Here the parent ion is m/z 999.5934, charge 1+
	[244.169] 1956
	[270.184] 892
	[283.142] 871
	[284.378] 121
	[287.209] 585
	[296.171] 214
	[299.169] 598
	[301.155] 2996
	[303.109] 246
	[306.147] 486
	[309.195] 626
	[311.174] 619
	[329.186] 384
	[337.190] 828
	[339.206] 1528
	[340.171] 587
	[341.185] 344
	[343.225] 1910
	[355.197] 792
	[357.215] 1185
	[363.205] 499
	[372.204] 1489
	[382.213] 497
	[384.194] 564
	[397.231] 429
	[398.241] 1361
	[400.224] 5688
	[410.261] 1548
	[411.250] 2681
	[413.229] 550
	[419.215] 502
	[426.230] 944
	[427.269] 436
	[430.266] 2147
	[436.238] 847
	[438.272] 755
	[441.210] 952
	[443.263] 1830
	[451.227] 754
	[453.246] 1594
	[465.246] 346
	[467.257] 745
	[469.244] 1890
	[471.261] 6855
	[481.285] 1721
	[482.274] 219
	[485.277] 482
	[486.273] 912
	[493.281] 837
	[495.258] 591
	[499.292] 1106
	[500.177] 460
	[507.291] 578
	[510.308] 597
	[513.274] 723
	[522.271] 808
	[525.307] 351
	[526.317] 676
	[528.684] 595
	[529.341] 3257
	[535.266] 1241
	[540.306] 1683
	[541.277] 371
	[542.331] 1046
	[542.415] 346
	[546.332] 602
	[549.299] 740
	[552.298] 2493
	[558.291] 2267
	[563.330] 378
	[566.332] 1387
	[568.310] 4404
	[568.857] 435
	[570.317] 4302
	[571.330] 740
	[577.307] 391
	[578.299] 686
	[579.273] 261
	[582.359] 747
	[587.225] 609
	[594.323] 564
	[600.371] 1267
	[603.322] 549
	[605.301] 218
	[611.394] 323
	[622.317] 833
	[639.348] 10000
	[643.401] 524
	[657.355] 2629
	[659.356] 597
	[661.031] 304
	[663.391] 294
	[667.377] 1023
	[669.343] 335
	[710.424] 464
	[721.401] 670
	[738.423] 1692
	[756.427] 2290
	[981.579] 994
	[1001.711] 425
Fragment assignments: 244.169 is y2, 343.225 is y3, 430.266 is y4, 529.341 is y5, 600.371 is y6, 301.155 is b3, 400.224 is b4, 471.261 is b5, 570.317 is b6, 657.355 is b7, 756.427 is b8, 582.359 is y6-H2O, 453.246 is b5-H2O, 552.298 is b6-H2O, 639.348 is b7-H2O, 738.423 is b8-H2O, 443.263 is a5, 542.331 is a6, 981.579 is precursor-H2O, 270.184 is int(VAV), 299.169 is int(QVA), 311.174 is int(TQV-H2O), 329.186 is int(TQV), 357.215 is int(VAVS), 398.241 is int(QVAV), 571.330 is b6 iso1
Top candidate: ATQVAVSVPK [99%]
Modifications: none
Molecular formula: C44H78N12O14
Precursor error: +10.1 ppm
Share of listed intensity explained: 52%
Organism: Homo sapiens
Neutral mass: 998.586 Da

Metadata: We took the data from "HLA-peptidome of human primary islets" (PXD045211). Derived from Homo sapiens. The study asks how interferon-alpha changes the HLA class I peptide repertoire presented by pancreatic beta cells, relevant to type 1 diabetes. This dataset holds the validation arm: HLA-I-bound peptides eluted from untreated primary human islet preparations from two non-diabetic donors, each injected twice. Sample details: material: pancreatic islets; clinical group: non-diabetic donor; treatment: none (untreated); extract: HLA class I-bound peptides (W6/32 immunoprecipitation). No protease step here; the peptides were measured undigested. Analysis was carried out on timsTOF SCP.